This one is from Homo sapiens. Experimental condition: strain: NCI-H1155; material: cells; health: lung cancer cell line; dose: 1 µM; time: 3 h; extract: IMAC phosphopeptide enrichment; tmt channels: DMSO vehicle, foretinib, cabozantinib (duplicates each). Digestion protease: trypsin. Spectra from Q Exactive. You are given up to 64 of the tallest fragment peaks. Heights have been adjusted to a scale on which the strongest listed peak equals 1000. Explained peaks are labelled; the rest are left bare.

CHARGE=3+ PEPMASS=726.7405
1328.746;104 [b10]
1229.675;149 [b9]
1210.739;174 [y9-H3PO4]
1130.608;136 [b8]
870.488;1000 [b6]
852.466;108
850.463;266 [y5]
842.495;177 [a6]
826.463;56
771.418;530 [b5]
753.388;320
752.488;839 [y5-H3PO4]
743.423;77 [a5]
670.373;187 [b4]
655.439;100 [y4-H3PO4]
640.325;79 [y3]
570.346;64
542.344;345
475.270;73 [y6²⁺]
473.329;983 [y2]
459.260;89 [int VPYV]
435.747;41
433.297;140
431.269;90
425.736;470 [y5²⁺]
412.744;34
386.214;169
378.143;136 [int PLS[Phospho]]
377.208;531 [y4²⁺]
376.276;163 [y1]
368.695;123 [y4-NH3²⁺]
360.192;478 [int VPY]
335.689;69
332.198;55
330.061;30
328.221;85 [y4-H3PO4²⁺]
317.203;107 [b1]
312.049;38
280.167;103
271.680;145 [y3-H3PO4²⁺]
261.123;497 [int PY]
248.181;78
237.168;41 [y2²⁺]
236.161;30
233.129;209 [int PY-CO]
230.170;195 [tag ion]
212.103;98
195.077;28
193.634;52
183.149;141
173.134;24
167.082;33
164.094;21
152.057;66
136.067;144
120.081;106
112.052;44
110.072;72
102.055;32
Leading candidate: [TMT6plex]-SPQQTVPYVVPLS[Phospho]PK[TMT6plex] (prob. 99%)
Mods: a TMT 6/10/11-plex tag on the N-terminus, phosphorylation on S13 and a TMT 6/10/11-plex tag on K15; Formula: C92[13C]8H163N20[15N]2O29P; Calculated mass: 2177.1903 Da; Explained intensity: 76%; Backbone bonds with an ion: 11 of 14; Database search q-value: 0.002; Protein: Sex comb on midleg-like protein 2 (SCML2, Q9UQR0); Location: 499-513; Protein's organism: Homo sapiens; Neutral mass: 2177.200 Da